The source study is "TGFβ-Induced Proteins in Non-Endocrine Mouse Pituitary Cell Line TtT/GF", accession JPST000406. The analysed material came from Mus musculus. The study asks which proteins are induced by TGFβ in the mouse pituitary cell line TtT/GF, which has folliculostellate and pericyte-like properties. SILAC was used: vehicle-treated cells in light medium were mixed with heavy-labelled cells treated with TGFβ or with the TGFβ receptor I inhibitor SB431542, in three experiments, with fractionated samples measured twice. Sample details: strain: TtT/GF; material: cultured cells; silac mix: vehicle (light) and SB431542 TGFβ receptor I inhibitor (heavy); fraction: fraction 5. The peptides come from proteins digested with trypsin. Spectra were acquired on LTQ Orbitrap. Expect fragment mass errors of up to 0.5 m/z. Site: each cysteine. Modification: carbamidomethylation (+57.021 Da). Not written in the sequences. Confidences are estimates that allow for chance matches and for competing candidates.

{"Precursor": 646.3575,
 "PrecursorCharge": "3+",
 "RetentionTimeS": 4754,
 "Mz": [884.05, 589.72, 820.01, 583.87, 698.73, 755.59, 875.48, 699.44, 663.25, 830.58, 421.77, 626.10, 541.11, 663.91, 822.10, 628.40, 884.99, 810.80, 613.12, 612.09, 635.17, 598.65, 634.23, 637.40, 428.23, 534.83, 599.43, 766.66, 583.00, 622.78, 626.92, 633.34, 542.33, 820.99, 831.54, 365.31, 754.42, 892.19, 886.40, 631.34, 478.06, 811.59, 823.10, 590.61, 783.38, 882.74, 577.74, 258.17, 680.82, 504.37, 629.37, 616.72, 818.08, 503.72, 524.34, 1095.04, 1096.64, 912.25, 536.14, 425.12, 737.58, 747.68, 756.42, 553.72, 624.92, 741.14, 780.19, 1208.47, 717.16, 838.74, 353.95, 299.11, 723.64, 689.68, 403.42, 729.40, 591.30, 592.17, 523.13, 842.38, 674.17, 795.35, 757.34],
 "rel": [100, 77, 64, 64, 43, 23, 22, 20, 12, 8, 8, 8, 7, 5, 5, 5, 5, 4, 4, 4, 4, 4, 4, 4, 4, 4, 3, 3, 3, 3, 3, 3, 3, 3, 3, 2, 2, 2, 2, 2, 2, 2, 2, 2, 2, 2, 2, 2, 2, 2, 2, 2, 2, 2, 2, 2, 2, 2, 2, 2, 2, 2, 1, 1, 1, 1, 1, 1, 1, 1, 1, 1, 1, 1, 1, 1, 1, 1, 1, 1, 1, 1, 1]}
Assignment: AVQEIAEQLLLENHPAR(+6.02)
Confidence in the match: very high
Chemical formula: C78[13C]6H139N25O27; Monoisotopic mass: 1936.0474 Da; Precursor error: +1.7 ppm; Taxon: Mus musculus; Observed mass: 1936.051 Da; Order not shown by the fragments: A1-V2, L11-R17
Identified fragments: y7^2 = 421.77; b4 = 428.23; y8^2 = 478.06; y9^2 = 534.83; b5 = 541.11; y15^3 = 589.72; y10^2 = 598.65; b6 = 612.09; y11^2 = 663.25; y12^2 = 698.73; y13^2 = 755.59; y14^2 = 820.01; y15^2 = 884.05